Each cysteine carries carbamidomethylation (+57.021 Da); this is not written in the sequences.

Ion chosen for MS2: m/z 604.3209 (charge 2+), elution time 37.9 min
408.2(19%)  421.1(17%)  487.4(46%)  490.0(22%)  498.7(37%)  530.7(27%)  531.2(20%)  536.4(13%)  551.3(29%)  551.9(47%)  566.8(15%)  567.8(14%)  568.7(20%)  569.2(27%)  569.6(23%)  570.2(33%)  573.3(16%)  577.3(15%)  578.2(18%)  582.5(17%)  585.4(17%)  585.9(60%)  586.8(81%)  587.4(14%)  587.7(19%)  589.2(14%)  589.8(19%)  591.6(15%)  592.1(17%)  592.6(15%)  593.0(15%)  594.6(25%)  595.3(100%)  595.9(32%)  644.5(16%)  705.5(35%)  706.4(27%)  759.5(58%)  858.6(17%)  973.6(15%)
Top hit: FSDVDEVIKR
Est. probability: 0.99
Share of listed intensity explained: 23%
Cleavages seen: 4 of 9
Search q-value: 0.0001
Order not shown by the fragments: F1-S2, E6-R10
Matched peaks: y(8)^2 487.4 | precursor-H2O^2 595.3 | y(5) 644.5 | y(6) 759.5 | y(7) 858.6 | y(8) 973.6

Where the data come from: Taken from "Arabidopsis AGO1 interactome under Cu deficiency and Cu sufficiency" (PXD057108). The biological material was derived from Arabidopsis thaliana. The study searches for proteins interacting with ARGONAUTE 1 (AGO1) in Arabidopsis seedlings grown under copper deficiency or copper sufficiency. Twin-Strep-tagged AGO1 complexes from independent transgenic lines were affinity purified and identified by tandem MS, with a TST-GFP line as a control for nonspecific binding. Cleavage enzyme: trypsin. The instrument was Orbitrap Fusion, and the fragmentation method was CID. Fragment tolerance: 0.5 m/z.